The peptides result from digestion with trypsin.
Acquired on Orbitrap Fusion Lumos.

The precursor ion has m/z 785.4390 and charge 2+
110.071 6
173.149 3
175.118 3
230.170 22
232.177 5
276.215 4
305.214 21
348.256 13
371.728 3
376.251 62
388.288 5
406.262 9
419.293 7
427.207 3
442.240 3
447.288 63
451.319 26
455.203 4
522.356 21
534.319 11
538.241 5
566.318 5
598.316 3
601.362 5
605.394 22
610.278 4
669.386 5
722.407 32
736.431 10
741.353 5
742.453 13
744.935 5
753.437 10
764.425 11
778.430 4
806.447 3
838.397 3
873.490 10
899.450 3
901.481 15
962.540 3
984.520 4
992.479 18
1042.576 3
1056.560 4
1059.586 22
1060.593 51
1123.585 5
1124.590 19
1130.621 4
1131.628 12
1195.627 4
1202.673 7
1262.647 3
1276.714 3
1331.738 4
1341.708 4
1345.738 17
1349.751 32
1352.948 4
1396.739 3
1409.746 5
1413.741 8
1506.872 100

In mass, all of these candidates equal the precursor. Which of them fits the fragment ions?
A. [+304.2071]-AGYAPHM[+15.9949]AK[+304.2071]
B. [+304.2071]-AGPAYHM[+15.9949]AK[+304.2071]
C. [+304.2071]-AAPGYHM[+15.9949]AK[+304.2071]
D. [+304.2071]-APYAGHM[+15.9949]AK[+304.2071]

C, which is [+304.2071]-AAPGYHM[+15.9949]AK[+304.2071]. Matches (b and y ions) = 7 for A, 8 for B, 10 for C and 7 for D.

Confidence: 0.99
Annotation:
- 110.071: H immonium
- 305.214: whole tag
- 348.256: a(1)
- 376.251: b(1)
- 419.293: a(2)
- 442.240: b(6)-18^2+
- 447.288: b(2)
- 451.319: y(1)
- 455.203: int. PGYH
- 522.356: y(2)
- 601.362: b(4)
- 605.394: y(3)-64
- 669.386: y(3)
- 736.431: a(5)
- 742.453: y(4)-64
- 753.437: precursor-64^2+
- 764.425: b(5)
- 806.447: y(4)
- 873.490: a(6)
- 901.481: b(6)
- 962.540: y(6)-64
- 984.520: b(7)-64
- 1059.586: y(7)-64
- 1123.585: y(7)
- 1130.621: y(8)-64